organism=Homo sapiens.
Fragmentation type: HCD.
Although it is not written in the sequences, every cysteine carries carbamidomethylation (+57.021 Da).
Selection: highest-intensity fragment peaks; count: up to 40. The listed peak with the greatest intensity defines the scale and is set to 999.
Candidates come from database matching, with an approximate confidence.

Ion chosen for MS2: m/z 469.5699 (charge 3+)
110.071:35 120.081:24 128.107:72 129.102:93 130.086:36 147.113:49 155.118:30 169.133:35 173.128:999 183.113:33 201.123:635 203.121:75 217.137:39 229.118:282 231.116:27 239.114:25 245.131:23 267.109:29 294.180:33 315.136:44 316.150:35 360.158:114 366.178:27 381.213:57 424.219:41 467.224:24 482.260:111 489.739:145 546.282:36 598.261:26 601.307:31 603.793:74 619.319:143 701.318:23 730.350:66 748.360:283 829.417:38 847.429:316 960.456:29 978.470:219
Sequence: TVDLMVEHTSFK (99%)
Modifications: none; Molecular formula: C62H99N15O20S; Cleavages seen: 10 of 11; Precursor neutral mass: 1405.688 Da; Order taken from the database: T1-V2
Identified fragments: 147.113 y1; 294.180 y2; 381.213 y3; 482.260 y4; 619.319 y5; 748.360 y6; 847.429 y7; 424.219 y7^2+; 978.470 y8; 489.739 y8^2+; 546.282 y9^2+; 603.793 y10^2+; 201.123 b2; 316.150 b3; 129.102 y1-H2O; 130.086 y1-NH3; 601.307 y5-H2O; 730.350 y6-H2O; 829.417 y7-H2O; 960.456 y8-H2O; 183.113 b2-H2O; 173.128 a2; 203.121 internal MV-CO; 217.137 internal LM-CO; 229.118 internal DL; 231.116 internal MV; 239.114 internal HT; 245.131 internal LM; 267.109 internal EH; 360.158 internal DLM; 366.178 internal VEH; 467.224 internal VEHT; 110.071 imm(H); 120.081 imm(F)